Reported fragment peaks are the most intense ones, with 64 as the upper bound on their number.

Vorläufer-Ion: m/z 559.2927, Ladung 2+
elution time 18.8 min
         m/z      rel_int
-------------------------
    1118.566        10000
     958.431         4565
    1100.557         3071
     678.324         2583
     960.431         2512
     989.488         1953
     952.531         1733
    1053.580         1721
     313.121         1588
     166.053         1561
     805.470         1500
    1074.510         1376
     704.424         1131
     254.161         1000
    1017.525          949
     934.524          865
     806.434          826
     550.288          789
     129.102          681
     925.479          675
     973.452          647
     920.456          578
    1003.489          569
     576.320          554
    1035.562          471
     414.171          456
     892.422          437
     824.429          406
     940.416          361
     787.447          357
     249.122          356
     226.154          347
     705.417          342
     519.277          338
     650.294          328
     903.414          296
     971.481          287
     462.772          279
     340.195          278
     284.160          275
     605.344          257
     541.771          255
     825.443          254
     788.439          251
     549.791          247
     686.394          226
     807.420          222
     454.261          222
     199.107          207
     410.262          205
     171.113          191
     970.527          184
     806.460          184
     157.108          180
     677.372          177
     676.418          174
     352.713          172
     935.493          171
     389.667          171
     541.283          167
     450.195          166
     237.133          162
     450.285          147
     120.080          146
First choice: KPKNHVTFM[+15.9949]
Confidence: 0.99
Lower-ranked matches: none
Molecular formula: C50H80N14O13S | Monoisotopic mass: 1116.5750 Da | Precursor mass error: -3.7 ppm | Matched intensity: 29% | Bonds covered: 7 of 8 | Taxon: Homo sapiens | Residues whose order the peaks leave open: K3-N4
Fragment annotation: 120.080 = F immonium, 166.053 = y1, 226.154 = b2, 249.122 = y2-CH4SO, 313.121 = y2, 340.195 = internal-PKN, 352.713 = b6++, 414.171 = y3, 450.285 = b4-H2O, 550.288 = p-H2O++, 576.320 = internal-PKNHV, 605.344 = b5, 650.294 = y5, 677.372 = internal-PKNHVT, 704.424 = b6, 787.447 = b7-H2O, 788.439 = b7-NH3, 805.470 = b7, 892.422 = y7, 934.524 = b8-H2O, 935.493 = b8-NH3, 952.531 = b8, 971.481 = y8-H2O, 989.488 = y8

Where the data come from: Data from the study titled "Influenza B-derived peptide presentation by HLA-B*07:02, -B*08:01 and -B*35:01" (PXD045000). The sample material stems from Homo sapiens. The sample: strain: C1R.B*07:02; material: B-lymphoblastoid cells; genotype: transfected with HLA-B*07:02; treatment: uninfected; extract: HLA class I peptides immunopurified with W6/32 antibody; fraction: pool 5. No digest: the peptides were measured without adding a protease. Note that the instrument was Q Exactive.